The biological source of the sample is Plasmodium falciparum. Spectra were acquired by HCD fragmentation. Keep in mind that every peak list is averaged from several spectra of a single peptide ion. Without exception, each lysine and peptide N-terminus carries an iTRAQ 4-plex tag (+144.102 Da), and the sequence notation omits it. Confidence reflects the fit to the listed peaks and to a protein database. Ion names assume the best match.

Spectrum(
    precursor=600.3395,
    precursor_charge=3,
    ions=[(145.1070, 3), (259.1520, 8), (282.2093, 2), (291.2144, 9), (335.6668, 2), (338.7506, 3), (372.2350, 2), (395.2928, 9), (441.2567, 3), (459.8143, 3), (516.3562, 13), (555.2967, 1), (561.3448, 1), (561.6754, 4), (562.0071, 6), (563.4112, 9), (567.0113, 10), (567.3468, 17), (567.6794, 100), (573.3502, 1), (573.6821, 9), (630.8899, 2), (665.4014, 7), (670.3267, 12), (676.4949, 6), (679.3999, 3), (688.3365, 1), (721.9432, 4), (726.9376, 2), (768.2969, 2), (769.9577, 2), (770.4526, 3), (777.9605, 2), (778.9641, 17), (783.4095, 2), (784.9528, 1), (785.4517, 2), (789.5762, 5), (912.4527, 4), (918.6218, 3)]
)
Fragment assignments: 291.2144 y1; 563.4112 y2; 282.2093 y2 2+; 676.4949 y3; 338.7506 y3 2+; 789.5762 y4; 395.2928 y4 2+; 918.6218 y5; 459.8143 y5 2+; 516.3562 y6 2+; 630.8899 y8 2+; 259.1520 b1; 372.2350 b2; 768.2969 b5; 665.4014 y9-H3PO4 2+; 721.9432 y10-H3PO4 2+; 441.2567 b3-H3PO4; 555.2967 b4-H3PO4; 670.3267 b5-H3PO4; 783.4095 b6-H3PO4; 912.4527 b7-H3PO4; 567.6794 prec-H3PO4 3+; 145.1070 intact tag
Proposed peptide: NIS[Phospho]NDLELIKK (confidence 99%)
PTMs: phosphorylation on S3; Elemental formula: C68[13C]9H136N18[15N]3O25P; Theoretical neutral mass: 1797.9967 Da; Residues whose order the peaks leave open: N4-D5